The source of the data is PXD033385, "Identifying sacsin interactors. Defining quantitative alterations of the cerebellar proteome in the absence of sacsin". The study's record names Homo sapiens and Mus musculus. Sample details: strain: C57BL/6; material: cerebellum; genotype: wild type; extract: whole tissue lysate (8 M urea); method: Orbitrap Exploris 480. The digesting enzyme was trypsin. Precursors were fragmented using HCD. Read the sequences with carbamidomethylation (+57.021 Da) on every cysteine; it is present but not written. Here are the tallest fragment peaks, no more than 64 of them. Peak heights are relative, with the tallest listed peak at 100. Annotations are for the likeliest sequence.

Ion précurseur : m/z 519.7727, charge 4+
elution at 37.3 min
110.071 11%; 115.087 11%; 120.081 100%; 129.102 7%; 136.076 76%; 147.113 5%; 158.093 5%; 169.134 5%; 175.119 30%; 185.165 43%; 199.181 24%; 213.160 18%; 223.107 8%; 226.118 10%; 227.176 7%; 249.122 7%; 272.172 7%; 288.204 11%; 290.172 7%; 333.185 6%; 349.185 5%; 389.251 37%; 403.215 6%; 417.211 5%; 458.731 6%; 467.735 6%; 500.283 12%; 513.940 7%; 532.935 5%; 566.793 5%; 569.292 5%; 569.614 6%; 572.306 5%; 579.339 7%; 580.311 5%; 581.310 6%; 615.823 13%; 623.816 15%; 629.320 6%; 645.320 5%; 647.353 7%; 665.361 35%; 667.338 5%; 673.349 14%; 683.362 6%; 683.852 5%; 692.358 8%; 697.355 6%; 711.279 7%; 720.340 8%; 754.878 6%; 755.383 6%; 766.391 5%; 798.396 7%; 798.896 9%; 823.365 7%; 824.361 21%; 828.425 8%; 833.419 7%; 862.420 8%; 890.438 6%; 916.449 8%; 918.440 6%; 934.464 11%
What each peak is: 175.119 (y1+ +R) | 288.204 (y2+ +L) | 389.251 (y3+ +T) | 665.361 (y5+ +FE) | 333.185 (y5++) | 828.425 (y6+ +Y) | 213.160 (b2+ +VL) | 581.310 (b10++) | 158.093 (y1-NH3+) | 500.283 (y4-H2O+) | 647.353 (y5-H2O+) | 572.306 (b10-H2O++) | 615.823 (b11-H2O++) | 697.355 (b12-H2O++) | 185.165 (a2+) | 110.071 (immonium H) | 120.081 (immonium F) | 136.076 (immonium Y)
Shortlist:
1) VLQCHKPVQASYFETLR, probability 99%
Formula: C93H146N26O26S
Monoisotopic mass: 2075.0622 Da
Mass error: -0.3 ppm
Bond coverage: 7 of 16
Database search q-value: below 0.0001
Observed mass: 2075.062 Da